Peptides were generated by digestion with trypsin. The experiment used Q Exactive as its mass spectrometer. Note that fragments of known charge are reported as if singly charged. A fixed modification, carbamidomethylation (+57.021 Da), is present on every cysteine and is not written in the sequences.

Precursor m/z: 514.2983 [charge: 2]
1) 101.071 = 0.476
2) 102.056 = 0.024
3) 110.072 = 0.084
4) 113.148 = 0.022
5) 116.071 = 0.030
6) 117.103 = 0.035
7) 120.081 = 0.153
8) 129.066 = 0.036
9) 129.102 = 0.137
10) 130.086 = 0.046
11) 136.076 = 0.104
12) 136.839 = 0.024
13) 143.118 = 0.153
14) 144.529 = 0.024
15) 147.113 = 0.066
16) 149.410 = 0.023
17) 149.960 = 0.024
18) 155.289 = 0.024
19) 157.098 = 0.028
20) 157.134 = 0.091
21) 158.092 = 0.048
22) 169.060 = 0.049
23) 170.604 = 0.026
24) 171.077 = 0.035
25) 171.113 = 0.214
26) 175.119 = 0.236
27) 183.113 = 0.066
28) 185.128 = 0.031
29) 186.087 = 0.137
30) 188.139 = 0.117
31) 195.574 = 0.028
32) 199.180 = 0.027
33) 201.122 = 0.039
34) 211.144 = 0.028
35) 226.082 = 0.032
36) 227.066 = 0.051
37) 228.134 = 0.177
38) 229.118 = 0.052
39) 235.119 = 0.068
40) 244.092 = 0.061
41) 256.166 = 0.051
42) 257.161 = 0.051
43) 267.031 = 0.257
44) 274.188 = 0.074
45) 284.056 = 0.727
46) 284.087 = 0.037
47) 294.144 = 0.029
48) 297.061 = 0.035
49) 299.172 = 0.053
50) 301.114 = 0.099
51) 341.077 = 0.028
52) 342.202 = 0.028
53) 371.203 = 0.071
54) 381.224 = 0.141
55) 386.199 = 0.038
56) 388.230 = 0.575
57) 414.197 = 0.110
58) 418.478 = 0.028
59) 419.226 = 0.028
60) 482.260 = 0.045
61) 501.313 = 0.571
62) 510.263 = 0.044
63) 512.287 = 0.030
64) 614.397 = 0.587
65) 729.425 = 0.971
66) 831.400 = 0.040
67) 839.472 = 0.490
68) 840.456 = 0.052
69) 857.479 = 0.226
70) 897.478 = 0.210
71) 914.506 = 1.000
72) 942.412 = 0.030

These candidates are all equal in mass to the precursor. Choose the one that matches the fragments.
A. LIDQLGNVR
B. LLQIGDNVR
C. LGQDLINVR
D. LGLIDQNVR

Answer: C

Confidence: secure, 99%
Annotation:
y1+ 175.119
y2+ 274.188
y3+ 388.230
y4+ 501.313
y5+ 614.397
y6+ 729.425
y7+ 857.479
y8+ 914.506
b2+ 171.113
b3+ 299.172
b4+ 414.197
y1-NH3+ 158.092
y2-NH3+ 257.161
y3-NH3+ 371.203
y7-H2O+ 839.472
y7-NH3+ 840.456
y8-NH3+ 897.478
a2+ 143.118
internal GQ 186.087
internal DL-CO 201.122
internal IN 228.134
internal DL 229.118
internal QD 244.092
internal GQD 301.114
internal DLI 342.202
Imm-Q 101.071